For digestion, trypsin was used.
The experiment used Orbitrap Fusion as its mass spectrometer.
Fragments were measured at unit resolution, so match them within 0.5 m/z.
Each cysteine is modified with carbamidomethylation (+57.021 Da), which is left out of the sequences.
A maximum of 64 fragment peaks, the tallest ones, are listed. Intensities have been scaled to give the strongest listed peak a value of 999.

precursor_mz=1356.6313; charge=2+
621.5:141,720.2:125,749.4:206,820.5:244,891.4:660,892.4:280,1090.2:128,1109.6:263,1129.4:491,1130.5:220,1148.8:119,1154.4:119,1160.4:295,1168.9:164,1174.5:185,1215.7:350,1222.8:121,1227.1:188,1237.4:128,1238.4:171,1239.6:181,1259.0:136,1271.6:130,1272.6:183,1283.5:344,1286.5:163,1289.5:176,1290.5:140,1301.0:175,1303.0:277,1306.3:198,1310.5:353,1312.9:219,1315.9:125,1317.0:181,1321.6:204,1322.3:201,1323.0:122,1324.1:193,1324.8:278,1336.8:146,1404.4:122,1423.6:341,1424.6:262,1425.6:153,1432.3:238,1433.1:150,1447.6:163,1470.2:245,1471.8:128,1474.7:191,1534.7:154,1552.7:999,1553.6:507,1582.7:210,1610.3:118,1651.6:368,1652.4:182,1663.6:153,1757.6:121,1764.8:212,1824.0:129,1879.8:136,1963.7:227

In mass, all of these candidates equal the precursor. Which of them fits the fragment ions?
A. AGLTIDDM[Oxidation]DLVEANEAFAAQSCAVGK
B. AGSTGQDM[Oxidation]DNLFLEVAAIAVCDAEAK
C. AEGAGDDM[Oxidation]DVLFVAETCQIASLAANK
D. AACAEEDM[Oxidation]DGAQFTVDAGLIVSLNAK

Choice A, AGLTIDDM[Oxidation]DLVEANEAFAAQSCAVGK.

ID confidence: 0.99
Explained peaks: y15+ (1552.7), y9+ (891.4), y15+ 13C (1553.6), y21++ (1129.4), y16+ (1651.6), y14+ (1423.6), b11+ (1160.4), y9+ 13C (892.4), y11+ (1109.6), y14+ 13C (1424.6), y8+ (820.5), b19+ (1963.7), y17+ (1764.8), y7+ (749.4), b14+ (1474.7), y16+ 13C (1652.4), b12+ (1289.5), y12+ (1238.4), y15-H2O+ (1534.7), b12+ 13C (1290.5), y18+ (1879.8), b12-H2O+ (1271.6)